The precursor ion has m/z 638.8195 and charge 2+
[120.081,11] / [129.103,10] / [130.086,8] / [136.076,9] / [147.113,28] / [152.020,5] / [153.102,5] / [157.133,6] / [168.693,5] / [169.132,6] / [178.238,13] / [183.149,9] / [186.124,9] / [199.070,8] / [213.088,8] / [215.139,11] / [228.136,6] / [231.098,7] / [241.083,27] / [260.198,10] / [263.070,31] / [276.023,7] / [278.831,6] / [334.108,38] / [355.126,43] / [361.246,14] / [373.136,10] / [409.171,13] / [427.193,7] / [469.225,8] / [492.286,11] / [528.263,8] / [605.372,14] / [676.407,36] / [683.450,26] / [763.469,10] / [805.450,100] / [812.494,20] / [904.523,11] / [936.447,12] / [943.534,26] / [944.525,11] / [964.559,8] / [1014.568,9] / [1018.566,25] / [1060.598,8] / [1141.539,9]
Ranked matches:
1. M(+15.99)DAMEGPLGVLK [firm]
Modified residues: oxidation on M1 | Formula: C54H93N13O18S2 | Matched intensity: 30% | Backbone bonds with an ion: 6 of 11 | Protein: U7 snRNA-associated Sm-like protein LSm11 (LOC113493688, A0A7E5VGP7) | Species: Trichoplusia ni | Residues the ladder does not order: M1-D2, G6-V10
Annotation: 129.10 y1-H2O, 130.09 y1-NH3, 147.11 y1, 199.07 b2-CH4SO, 260.20 y2, 263.07 b2, 334.11 b3, 683.45 y7, 812.49 y8, 943.53 y9, 1014.57 y10

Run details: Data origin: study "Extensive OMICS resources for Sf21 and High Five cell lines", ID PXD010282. The study covers Spodoptera frugiperda and Trichoplusia ni. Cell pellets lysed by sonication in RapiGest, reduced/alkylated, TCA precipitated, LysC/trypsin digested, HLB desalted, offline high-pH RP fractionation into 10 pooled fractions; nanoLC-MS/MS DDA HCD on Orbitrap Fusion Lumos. Conditions of this sample: strain: High Five; material: cells; extract: tryptic peptides, high pH reversed-phase prefractionated; method: MaxQuant Andromeda peak list, HCD FTMS. Protease: trypsin. Multiply charged fragments may be listed at their singly charged m/z, since the data were charge-deconvoluted.